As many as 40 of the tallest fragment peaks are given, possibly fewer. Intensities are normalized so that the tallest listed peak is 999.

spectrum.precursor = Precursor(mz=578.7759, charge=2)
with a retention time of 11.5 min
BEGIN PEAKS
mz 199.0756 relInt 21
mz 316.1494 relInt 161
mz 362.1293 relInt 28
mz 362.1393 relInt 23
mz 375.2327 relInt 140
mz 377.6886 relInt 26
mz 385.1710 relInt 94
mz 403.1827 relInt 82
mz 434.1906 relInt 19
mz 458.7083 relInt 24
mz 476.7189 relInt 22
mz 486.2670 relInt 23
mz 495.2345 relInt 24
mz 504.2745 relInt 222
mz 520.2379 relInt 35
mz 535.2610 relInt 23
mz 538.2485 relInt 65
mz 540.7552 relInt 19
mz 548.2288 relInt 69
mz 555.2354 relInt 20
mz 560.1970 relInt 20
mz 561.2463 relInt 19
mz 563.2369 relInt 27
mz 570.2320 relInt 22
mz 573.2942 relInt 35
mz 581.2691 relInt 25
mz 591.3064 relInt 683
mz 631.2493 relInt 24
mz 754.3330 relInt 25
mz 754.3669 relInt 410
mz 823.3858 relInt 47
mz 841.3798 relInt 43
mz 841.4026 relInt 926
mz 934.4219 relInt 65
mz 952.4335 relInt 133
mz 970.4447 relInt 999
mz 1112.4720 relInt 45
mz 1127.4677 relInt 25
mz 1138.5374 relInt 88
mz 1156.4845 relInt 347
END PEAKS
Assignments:
375.2327  y3
504.2745  y4
591.3064  y5
754.3669  y6
377.6886  y6^2+
841.4026  y7
970.4447  y8
535.2610  y9^2+
316.1494  b3
403.1827  b4
486.2670  y4-H2O
573.2942  y5-H2O
823.3858  y7-H2O
952.4335  y8-H2O
476.7189  y8-H2O^2+
385.1710  b4-H2O
548.2288  b5-H2O
Best match: SVESYSESLR (confident)
Modified residues: none | Monoisotopic mass: 1155.5408 Da | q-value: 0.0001 | Protein: RND efflux system, outer membrane lipoprotein, NodT family (Amuc_2043, B2UP82) | Observed mass: 1155.537 Da | Residues whose order the peaks leave open: S8-R10

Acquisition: Sample source (organism): Akkermansia muciniphila ATCC BAA-835. Recorded for this sample: strain: ATCC BAA-835; treatment: monoculture; medium: BHI base medium; material: cell pellet; time: 24 h. Digestion was done with trypsin. The instrument was timsTOF Pro.